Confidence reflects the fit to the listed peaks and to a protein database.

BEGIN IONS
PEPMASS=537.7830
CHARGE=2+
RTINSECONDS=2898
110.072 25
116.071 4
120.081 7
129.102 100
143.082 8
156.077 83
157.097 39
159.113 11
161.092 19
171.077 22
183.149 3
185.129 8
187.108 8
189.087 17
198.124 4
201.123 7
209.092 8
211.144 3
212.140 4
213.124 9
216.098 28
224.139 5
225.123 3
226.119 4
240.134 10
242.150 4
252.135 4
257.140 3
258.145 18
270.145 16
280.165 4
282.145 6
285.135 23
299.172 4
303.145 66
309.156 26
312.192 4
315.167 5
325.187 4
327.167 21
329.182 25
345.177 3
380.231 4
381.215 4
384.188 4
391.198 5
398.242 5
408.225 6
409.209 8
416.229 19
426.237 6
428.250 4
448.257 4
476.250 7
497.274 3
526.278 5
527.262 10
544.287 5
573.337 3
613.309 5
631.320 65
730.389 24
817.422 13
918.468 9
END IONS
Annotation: 156.077 [y1] | 303.145 [y2] | 416.229 [y3] | 544.287 [y4] | 631.320 [y5] | 730.389 [y6] | 817.422 [y7] | 918.468 [y8] | 157.097 [b2] | 258.145 [b3] | 345.177 [b4] | 285.135 [y2-H2O] | 526.278 [y4-H2O] | 527.262 [y4-NH3] | 613.309 [y5-H2O] | 240.134 [b3-H2O] | 327.167 [b4-H2O] | 426.237 [b5-H2O] | 129.102 [a2] | 159.113 [SV-CO internal] | 161.092 [TS-CO internal] | 171.077 [TS-H2O internal] | 187.108 [SV internal] | 189.087 [TS internal] | 201.123 [VT internal] | 216.098 [SQ internal] | 242.150 [QI internal] | 315.167 [VSQ internal] | 329.182 [SQI internal] | 428.250 [VSQI internal] | 476.250 [SQIF internal] | 110.072 [imm(H)] | 120.081 [imm(F)]
Top hit: GVTSVSQIFH - firm
Formula: C48H75N13O15; Monoisotopic mass: 1073.5506 Da; Error: +0.8 ppm; Share of listed intensity explained: 80%; Backbone bonds with an ion: 8 of 9; Protein's organism: Homo sapiens; Order not fixed by the main ion series: G1-V2

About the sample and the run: This one is from Homo sapiens. Frag. method: HCD.